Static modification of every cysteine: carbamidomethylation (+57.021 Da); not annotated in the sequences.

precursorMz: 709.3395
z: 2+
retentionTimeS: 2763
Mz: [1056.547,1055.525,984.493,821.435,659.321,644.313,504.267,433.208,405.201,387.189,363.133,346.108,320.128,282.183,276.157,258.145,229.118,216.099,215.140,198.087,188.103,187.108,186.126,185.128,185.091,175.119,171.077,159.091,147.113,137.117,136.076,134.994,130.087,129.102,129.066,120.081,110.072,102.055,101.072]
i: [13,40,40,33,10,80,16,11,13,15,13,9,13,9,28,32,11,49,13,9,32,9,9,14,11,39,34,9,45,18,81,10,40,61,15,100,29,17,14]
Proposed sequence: NTM[+15.9949]AYIGFVEEK
How sure: 99%
Modified residues: oxidation on M3 | Formula: C63H96N14O21S | Precursor mass error: +3.5 ppm | Matched intensity: 68% | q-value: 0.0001 | Neutral mass: 1416.664 Da | Residues whose order the peaks leave open: N1-T2, I6-F8
Assigned peaks: 102.055 [imm. E]; 120.081 [imm. F]; 129.102 [y(1)-H2O+]; 130.087 [y(1)-NH3+]; 136.076 [imm. Y]; 147.113 [y(1)+]; 188.103 [a(2)+]; 198.087 [b(2)-H2O+]; 216.099 [b(2)+]; 229.118 [int VE]; 258.145 [y(2)-H2O+]; 276.157 [y(2)+]; 320.128 [int TM[+15.9949]A]; 346.108 [b(3)-NH3+]; 363.133 [b(3)+]; 387.189 [y(3)-H2O+]; 405.201 [y(3)+]; 433.208 [int GFVE]; 504.267 [y(4)+]; 821.435 [y(7)+]; 984.493 [y(8)+]; 1055.525 [y(9)+]

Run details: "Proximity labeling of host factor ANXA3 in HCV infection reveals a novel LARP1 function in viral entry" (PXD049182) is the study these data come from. Sample details: organism: Homo sapiens; hepatitis C virus; strain: Huh7.5; material: cell lysate streptavidin pull-down; extract: biotinylated proteins, streptavidin enrichment, in-gel trypsin digest. Proteins were digested with trypsin. Setup: Q Exactive, HCD.